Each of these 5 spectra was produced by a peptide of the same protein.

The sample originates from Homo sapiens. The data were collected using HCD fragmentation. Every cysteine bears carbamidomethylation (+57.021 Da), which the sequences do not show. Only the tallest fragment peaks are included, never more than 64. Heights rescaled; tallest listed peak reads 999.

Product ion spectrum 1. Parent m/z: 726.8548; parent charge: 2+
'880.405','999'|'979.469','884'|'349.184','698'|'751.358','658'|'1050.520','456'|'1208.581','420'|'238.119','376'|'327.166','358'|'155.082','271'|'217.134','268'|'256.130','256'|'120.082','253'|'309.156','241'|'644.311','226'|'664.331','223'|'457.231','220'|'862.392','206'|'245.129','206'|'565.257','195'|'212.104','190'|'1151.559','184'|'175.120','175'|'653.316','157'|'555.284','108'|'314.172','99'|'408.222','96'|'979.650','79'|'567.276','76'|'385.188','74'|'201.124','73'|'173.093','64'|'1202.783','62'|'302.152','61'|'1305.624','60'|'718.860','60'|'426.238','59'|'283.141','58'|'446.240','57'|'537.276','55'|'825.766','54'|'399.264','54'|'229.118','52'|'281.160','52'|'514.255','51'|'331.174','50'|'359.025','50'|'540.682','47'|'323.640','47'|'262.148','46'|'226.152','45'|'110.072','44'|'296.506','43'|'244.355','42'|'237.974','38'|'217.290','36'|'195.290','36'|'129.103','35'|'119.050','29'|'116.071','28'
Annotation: 120.082 is F immonium, 155.082 is int PG, 173.093 is int TA, 175.120 is y1, 201.124 is int VT, 217.134 is a2, 229.118 is int VE, 238.119 is int PGT-H2O, 245.129 is b2, 256.130 is int PGT, 262.148 is y2, 302.152 is b3, 327.166 is int PGTA, 331.174 is y3-H2O, 349.184 is y3, 385.188 is b4-H2O, 426.238 is int PGTAV, 555.284 is b6-H2O, 565.257 is y5, 567.276 is y11-H2O^2, 644.311 is y13-H2O^2, 653.316 is y13^2, 664.331 is y6, 751.358 is y7, 862.392 is y8-H2O, 880.405 is y8, 979.469 is y9, 1050.520 is y10, 1151.559 is y11, 1208.581 is y12, 1305.624 is y13
ID: FPGTAVESVTDSSR [0.99]

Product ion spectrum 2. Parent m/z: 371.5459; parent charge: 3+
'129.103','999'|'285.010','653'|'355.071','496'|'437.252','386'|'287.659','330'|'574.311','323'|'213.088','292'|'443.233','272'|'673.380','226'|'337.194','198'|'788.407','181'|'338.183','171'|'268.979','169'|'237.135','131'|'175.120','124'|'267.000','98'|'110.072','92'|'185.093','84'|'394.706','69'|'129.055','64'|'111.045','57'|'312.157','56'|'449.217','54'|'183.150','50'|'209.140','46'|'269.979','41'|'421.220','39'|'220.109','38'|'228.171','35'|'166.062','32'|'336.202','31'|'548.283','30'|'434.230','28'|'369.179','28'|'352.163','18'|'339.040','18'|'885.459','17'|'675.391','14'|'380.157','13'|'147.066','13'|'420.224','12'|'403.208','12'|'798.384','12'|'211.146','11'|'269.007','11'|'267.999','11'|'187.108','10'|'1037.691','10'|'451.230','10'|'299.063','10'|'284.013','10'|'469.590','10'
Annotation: 110.072 is H immonium, 175.120 is y1, 185.093 is int PD-CO, 209.140 is int VH-CO, 211.146 is b2-NH3, 213.088 is int PD, 228.171 is b2, 237.135 is int VH, 287.659 is y4^2, 312.157 is int PDV, 336.202 is int VHV, 337.194 is y5^2, 338.183 is y2, 352.163 is int DVH, 394.706 is y6^2, 420.224 is y3-NH3, 434.230 is y7-H2O^2, 437.252 is y3, 443.233 is y7^2, 449.217 is int PDVH, 451.230 is int DVHV, 548.283 is int PDVHV, 574.311 is y4, 673.380 is y5, 788.407 is y6, 885.459 is y7
ID: VKPDVHVYR [0.99]

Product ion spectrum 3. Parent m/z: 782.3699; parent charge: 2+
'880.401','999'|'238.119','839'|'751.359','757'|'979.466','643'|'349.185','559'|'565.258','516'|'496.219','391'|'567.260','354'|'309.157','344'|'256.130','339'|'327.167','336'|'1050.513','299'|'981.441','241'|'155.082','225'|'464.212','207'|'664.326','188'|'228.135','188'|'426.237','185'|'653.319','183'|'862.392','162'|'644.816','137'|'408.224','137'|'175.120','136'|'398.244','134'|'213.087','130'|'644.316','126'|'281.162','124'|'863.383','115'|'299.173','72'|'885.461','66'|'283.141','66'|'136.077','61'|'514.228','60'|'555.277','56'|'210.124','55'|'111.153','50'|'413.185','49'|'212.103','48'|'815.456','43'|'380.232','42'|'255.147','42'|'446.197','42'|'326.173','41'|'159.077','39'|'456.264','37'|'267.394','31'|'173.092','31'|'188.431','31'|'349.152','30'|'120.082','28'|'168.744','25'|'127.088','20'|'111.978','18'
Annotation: 120.082 is F immonium, 127.088 is int PG-CO, 155.082 is int PG, 159.077 is int GT, 173.092 is int TA, 175.120 is y1, 238.119 is int PGT-H2O, 256.130 is int PGT, 327.167 is int PGTA, 349.185 is y3, 413.185 is b4, 426.237 is int PGTAV, 446.197 is y4-H2O, 464.212 is y4, 496.219 is b5-H2O, 514.228 is b5, 555.277 is int PGTAVE, 565.258 is y5, 567.260 is b6-H2O, 644.316 is y13-H2O^2, 644.816 is y13-NH3^2, 653.319 is y13^2, 664.326 is y6, 751.359 is y7, 862.392 is y8-H2O, 863.383 is y8-NH3, 880.401 is y8, 979.466 is y9, 1050.513 is y10
ID: [Gln->pyro-Glu]-QFPGTAVESVTDSSR [0.99]

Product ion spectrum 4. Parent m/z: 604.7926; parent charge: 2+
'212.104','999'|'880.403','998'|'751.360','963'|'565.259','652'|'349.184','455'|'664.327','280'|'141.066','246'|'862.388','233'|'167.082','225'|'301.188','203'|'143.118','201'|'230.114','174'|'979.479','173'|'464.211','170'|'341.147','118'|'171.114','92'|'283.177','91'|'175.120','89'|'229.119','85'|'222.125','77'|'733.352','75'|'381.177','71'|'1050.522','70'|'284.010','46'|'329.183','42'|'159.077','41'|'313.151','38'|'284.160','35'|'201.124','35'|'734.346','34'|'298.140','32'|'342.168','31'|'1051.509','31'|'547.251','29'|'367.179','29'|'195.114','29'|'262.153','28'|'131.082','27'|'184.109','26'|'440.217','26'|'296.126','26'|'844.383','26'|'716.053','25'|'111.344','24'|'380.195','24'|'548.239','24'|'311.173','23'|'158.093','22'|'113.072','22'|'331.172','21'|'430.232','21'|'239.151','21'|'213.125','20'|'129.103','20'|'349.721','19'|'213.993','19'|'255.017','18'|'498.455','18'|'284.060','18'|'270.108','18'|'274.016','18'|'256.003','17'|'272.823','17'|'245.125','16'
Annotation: 131.082 is a2, 141.066 is b2-H2O, 143.118 is int AV-CO, 158.093 is y1-NH3, 159.077 is b2, 171.114 is int AV, 175.120 is y1, 201.124 is int VT, 212.104 is b3-H2O, 229.119 is int VE, 230.114 is b3, 245.125 is y2-NH3, 262.153 is y2, 301.188 is a4, 311.173 is b4-H2O, 329.183 is b4, 331.172 is y3-H2O, 349.184 is y3, 367.179 is y7-H2O^2, 440.217 is b5-H2O, 464.211 is y4, 547.251 is y5-H2O, 548.239 is y5-NH3, 565.259 is y5, 664.327 is y6, 733.352 is y7-H2O, 751.360 is y7, 862.388 is y8-H2O, 880.403 is y8, 979.479 is y9
ID: GTAVESVTDSSR [0.99]

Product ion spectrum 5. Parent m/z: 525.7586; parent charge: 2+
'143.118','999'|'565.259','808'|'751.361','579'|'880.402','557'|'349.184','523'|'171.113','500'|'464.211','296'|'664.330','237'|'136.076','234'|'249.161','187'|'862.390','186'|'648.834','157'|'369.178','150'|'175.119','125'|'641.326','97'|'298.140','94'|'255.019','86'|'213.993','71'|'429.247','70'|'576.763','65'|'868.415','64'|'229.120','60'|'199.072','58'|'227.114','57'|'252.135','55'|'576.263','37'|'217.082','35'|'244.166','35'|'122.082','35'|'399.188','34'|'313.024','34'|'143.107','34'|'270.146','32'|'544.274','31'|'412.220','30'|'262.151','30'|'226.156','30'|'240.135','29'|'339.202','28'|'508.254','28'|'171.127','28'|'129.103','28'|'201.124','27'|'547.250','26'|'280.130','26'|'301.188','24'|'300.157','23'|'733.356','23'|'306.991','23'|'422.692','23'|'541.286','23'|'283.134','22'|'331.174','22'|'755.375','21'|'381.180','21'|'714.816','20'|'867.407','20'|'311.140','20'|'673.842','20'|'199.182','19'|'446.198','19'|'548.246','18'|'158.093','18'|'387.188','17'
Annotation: 143.118 is a2, 158.093 is y1-NH3, 171.113 is b2, 175.119 is y1, 199.072 is int ES-H2O, 201.124 is int VT, 217.082 is int ES, 229.120 is int VE, 262.151 is y2, 283.134 is y5^2, 300.157 is b3, 331.174 is y3-H2O, 349.184 is y3, 369.178 is b4-H2O, 387.188 is b4, 446.198 is y4-H2O, 464.211 is y4, 547.250 is y5-H2O, 565.259 is y5, 664.330 is y6, 733.356 is y7-H2O, 751.361 is y7, 862.390 is y8-H2O, 880.402 is y8
ID: AVESVTDSSR [0.99]

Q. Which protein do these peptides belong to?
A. Adaptin ear-binding coat-associated protein 2 (NECAP2, Q9NVZ3).

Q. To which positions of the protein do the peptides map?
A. VKPDVHVYR (12-20), QFPGTAVESVTDSSR (75-89), FPGTAVESVTDSSR (76-89), GTAVESVTDSSR (78-89), AVESVTDSSR (80-89).

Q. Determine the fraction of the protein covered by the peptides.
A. The protein has 263 residues and they cover 24 of them (9%).